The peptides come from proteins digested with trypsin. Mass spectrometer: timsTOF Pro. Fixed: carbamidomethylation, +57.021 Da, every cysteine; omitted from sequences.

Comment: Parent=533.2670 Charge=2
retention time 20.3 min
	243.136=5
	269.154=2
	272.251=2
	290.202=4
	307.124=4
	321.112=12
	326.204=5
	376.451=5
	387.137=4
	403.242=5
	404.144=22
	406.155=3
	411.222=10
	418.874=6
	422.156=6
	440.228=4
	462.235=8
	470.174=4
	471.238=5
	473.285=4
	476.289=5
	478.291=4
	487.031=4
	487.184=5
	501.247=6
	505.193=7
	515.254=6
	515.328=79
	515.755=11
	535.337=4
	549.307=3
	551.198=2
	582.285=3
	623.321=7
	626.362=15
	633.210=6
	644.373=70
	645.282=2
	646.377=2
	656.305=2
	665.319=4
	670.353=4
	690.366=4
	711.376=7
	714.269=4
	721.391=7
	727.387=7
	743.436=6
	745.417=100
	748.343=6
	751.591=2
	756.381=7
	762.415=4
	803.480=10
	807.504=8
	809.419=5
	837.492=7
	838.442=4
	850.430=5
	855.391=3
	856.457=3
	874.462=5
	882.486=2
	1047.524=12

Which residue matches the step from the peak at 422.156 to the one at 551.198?
Observed 129.042, residue mass 129.043, matched to glutamate (E).

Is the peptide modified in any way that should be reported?
Yep: formylation on the N-terminus.

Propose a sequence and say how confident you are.
[Formyl]-YETELNLR [probable]

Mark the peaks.
243.136 internal EL
404.144 b3-H2O
422.156 b3
515.328 y4
551.198 b4
626.362 y5-H2O
644.373 y5
745.417 y6
856.457 y7-H2O
874.462 y7

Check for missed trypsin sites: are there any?
Missed sites: 0.

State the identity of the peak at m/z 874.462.
Assignment for m/z 874.462: y7, i.e. the last 7 residues (ETELNLR), charge 1+.

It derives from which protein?
Keratin, type I cytoskeletal 42 (Krt42, Q6IFX2), residues 183 to 190 (not unique: other genes encoding it, 1).